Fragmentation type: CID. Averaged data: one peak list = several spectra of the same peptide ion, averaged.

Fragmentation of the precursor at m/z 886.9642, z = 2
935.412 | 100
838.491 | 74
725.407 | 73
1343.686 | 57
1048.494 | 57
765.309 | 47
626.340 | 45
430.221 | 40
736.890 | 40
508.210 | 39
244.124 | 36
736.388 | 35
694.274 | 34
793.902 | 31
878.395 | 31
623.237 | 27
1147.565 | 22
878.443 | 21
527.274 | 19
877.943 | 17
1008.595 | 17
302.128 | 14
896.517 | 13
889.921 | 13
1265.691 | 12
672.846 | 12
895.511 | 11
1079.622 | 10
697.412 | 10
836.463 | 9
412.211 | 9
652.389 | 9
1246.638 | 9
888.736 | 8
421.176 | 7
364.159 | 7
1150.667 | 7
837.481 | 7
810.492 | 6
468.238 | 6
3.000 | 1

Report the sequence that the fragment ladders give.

The precursor's neutral mass is 1771.914 Da, given m/z 886.9642 and charge 2+.

The y series is read from the C-terminus and starts from water plus a proton (19.018):
y? 364.159: +345.141 = an unresolved gap
y? 421.176: +57.017 = G
y? 508.210: +87.034 = S
y? 623.237: +115.027 = D
y? 694.274: +71.037 = A
y? 765.309: +71.035 = A
y? 878.395: +113.086 = L/I
y? 935.412: +57.017 = G
y? 1048.494: +113.082 = L/I
y? 1147.565: +99.071 = V
y? 1246.638: +99.073 = V
y? 1343.686: +97.048 = P
Last y ion to whole peptide (MH+): 429.24 = an unresolved gap

b-ion ladder, read starting at the N-terminus, from a single proton (1.007):
b? 302.128: +301.121 = perhaps D + W (order unknown)
b? 430.221: +128.093 = K
b? 527.274: +97.053 = P
b? 626.340: +99.066 = V
b? 725.407: +99.067 = V
b? 838.491: +113.084 = L/I
b? 895.511: +57.020 = G
b? 1008.595: +113.084 = L/I
b? 1079.622: +71.027 = A
b? 1150.667: +71.045 = A
b? 1265.691: +115.024 = D

Putting the steps together: {301.121}KPVVLGLAADSG{345.141}. This is not a full sequence. L = Leu or Ile.

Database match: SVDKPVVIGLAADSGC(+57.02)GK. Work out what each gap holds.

Gap 301.121 -> SVD (301.127)
Gap 345.141 -> C(+57.02)GK (345.147)
The peptide's calculated mass is 1771.914 Da.

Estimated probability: 0.99
Fragment assignments:
y10 935.41
b8 838.49
b7 725.41
y14 1343.69
y11 1048.49
y8 765.31
b6 626.34
b4 430.22
y15++ iso1 736.89
y5 508.21
int(DK) 244.12
y15++ 736.39
y7 694.27
y16++ 793.90
y9 878.40
y6 623.24
y12 1147.57
precursor-NH3++ 878.44
b5 527.27
precursor-H2O++ 877.94
b10 1008.60
b3 302.13
b13 1265.69
b9 895.51
b11 1079.62
a7 697.41
b4-H2O 412.21
y13 1246.64
y4 421.18
y3 364.16
b12 1150.67
a8 810.49